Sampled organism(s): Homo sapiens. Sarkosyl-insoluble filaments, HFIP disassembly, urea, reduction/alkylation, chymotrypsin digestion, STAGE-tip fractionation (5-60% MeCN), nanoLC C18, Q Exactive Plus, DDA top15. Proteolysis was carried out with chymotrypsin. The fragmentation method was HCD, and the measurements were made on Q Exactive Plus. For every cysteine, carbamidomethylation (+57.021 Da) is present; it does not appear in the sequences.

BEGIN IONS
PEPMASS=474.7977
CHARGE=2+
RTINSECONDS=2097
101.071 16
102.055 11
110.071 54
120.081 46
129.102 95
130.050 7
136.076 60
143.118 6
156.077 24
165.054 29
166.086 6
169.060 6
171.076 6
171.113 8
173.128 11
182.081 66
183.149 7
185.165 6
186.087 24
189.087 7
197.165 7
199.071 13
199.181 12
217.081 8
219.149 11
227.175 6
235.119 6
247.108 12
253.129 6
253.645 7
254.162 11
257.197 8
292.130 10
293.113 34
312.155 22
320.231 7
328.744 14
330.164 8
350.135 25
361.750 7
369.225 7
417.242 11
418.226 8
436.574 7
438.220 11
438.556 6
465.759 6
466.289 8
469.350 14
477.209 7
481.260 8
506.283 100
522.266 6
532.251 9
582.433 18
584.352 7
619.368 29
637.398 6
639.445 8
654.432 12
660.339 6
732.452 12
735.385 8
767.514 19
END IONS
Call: KKVILGQY (99%)
Mods: none
Chemical formula: C45H77N11O11
Calculated mass: 947.5804 Da
Explained intensity: 27%
Cleavages seen: 5 of 7
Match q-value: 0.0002
Organism: Homo sapiens
Neutral mass: 947.581 Da
Order not fixed by the main ion series: V3-I4
Annotated peaks:
* 101.071 = imm. Q
* 136.076 = imm. Y
* 182.081 = y1
* 257.197 = b2
* 292.130 = y2-H2O
* 293.113 = y2-NH3
* 320.231 = b6(2+)
* 350.135 = y3-NH3
* 466.289 = prec-NH3(2+)
* 469.350 = b4
* 582.433 = b5
* 767.514 = b7